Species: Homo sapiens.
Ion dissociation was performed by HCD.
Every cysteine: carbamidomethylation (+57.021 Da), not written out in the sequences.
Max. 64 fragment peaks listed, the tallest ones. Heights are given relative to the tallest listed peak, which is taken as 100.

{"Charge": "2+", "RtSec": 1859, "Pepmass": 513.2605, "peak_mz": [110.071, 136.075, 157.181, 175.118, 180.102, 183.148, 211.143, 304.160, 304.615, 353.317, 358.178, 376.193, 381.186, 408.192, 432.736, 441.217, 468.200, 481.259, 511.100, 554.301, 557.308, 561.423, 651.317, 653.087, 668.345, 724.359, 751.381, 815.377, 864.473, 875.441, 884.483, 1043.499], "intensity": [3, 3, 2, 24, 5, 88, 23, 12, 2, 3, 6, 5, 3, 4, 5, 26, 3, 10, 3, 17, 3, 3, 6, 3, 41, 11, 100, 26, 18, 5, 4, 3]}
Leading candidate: PIM[Oxidation]NLHER
Certainty: 99%
PTMs: oxidation on M3
Theoretical neutral mass: 1024.5124 Da
Precursor mass error: -5.8 ppm
Share of listed intensity explained: 83%
Bonds covered: 6 of 7
From protein: Ethanolamine-phosphate cytidylyltransferase (PCYT2, Q99447)
Neutral mass: 1024.506 Da
Order not fixed by the main ion series: P1-I2
Explained peaks: imm H at 110.071; y1 at 175.118; a2 at 183.148; b2 at 211.143; y2 at 304.160; b3 at 358.178; y6-CH4SO++ at 376.193; y6++ at 408.192; y3 at 441.217; precursor-CH4SO++ at 481.259; y4 at 554.301; y5-NH3 at 651.317; y5 at 668.345; y6-CH4SO at 751.381; y6 at 815.377